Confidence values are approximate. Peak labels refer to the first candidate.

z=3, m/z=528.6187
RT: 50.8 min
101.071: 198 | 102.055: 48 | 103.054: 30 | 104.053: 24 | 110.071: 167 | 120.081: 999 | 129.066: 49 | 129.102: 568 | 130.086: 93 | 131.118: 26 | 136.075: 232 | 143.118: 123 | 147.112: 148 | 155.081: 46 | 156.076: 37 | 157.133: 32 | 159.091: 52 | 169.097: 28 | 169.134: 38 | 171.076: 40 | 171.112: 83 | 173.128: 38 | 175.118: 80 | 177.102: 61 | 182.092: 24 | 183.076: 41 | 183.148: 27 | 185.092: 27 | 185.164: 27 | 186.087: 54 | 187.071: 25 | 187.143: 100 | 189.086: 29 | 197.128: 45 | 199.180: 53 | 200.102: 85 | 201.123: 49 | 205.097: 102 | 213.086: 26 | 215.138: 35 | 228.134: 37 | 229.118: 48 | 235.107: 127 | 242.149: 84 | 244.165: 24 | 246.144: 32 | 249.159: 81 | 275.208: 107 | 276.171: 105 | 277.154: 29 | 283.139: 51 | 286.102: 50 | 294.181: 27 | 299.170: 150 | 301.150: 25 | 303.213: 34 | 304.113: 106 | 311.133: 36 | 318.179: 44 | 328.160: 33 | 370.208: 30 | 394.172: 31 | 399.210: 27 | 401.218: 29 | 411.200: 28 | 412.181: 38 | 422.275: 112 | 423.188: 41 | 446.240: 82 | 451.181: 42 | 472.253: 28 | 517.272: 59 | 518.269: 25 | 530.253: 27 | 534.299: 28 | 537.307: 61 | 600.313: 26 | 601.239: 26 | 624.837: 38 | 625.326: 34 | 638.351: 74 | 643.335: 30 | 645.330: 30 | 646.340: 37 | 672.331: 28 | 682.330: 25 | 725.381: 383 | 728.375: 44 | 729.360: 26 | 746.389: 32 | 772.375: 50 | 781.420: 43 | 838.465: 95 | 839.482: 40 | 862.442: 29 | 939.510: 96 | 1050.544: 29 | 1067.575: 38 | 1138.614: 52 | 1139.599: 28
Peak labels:
147.112  y1 +K
275.208  y2 +K
422.275  y3 +F
537.307  y4 +D
638.351  y5 +T
725.381  y6 +S
838.465  y7 +I
939.510  y8 +T
1067.575  y9 +Q
1138.614  y10 +A
205.097  b2 +FG
318.179  b3 +I
446.240  b4 +Q
517.272  b5 +A
645.330  b6 +Q
746.389  b7 +T
129.102  y1-H2O
130.086  y1-NH3
1050.544  y9-NH3
624.837  y11-H2O++
625.326  y11-NH3++
728.375  b7-H2O
729.360  b7-NH3
177.102  a2
283.139  internal AQT-H2O
286.102  internal STD-H2O
299.170  internal GIQ
301.150  internal AQT
304.113  internal STD
328.160  internal QAQ
370.208  internal GIQA
451.181  internal STDF
101.071  imm Q
120.081  imm F
Call: FGIQAQTISTDFKK
Match probability: 99%
Lower-ranked matches: -
Elemental formula: C72H114N18O22 | Intensity explained: 57% | Bonds covered: 12 of 13 | Protein: Proteasome subunit beta type-3 (Prosbeta3, Q9XYN7) | Species: Drosophila melanogaster | Order not fixed by the main ion series: F1-G2

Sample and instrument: Sample from Drosophila melanogaster. Digest: trypsin. Setup: Q Exactive, HCD.